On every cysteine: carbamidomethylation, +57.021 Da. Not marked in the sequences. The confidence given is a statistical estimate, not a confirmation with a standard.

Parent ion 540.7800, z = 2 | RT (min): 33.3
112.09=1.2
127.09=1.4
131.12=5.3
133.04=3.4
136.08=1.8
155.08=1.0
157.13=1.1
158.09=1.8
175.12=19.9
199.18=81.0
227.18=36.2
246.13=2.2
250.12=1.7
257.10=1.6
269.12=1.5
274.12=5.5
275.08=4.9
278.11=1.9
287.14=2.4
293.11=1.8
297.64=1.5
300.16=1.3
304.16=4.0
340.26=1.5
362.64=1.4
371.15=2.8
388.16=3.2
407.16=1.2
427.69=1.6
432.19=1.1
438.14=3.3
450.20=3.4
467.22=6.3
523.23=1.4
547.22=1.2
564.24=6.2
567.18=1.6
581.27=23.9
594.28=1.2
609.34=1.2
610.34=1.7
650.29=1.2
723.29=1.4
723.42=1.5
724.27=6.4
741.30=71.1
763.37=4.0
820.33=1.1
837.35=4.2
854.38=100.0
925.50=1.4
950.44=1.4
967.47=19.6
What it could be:
1) LLLCNYER, 0.99
PTMs: only the fixed ones | Monoisotopic mass: 1079.5434 Da | Bond coverage: 7 of 7 | Observed mass: 1079.545 Da | Order not shown by the fragments: none
Assignments:
112.09=1.2 Imm-R-NH3
127.09=1.4 unassigned
131.12=5.3 unassigned
133.04=3.4 Imm-C(cam)
136.08=1.8 Imm-Y
155.08=1.0 unassigned
157.13=1.1 unassigned
158.09=1.8 y1-NH3+
175.12=19.9 y1+
199.18=81.0 a2+
227.18=36.2 b2+
246.13=2.2 internal LC-CO
250.12=1.7 internal NY-CO
257.10=1.6 unassigned
269.12=1.5 unassigned
274.12=5.5 internal LC
275.08=4.9 internal CN
278.11=1.9 internal NY
287.14=2.4 y2-NH3+
293.11=1.8 internal YE
297.64=1.5 unassigned
300.16=1.3 unassigned
304.16=4.0 y2+
340.26=1.5 b3+
362.64=1.4 y5-NH3++
371.15=2.8 y5++
388.16=3.2 internal LCN
407.16=1.2 internal NYE
427.69=1.6 y6++
432.19=1.1 unassigned
438.14=3.3 internal CNY
450.20=3.4 y3-NH3+
467.22=6.3 y3+
523.23=1.4 unassigned
547.22=1.2 unassigned
564.24=6.2 y4-NH3+
567.18=1.6 internal CNYE
581.27=23.9 y4+
594.28=1.2 unassigned
609.34=1.2 unassigned
610.34=1.7 unassigned
650.29=1.2 unassigned
723.29=1.4 y5-H2O+
723.42=1.5 unassigned
724.27=6.4 y5-NH3+
741.30=71.1 y5+
763.37=4.0 unassigned
820.33=1.1 unassigned
837.35=4.2 y6-NH3+
854.38=100.0 y6+
925.50=1.4 unassigned
950.44=1.4 y7-NH3+
967.47=19.6 y7+

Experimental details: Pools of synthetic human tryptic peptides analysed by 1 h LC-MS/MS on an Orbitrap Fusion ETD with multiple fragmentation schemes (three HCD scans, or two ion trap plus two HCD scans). Recorded for this sample: run type: standard. Frag. method: HCD. The peptides are synthetic standards.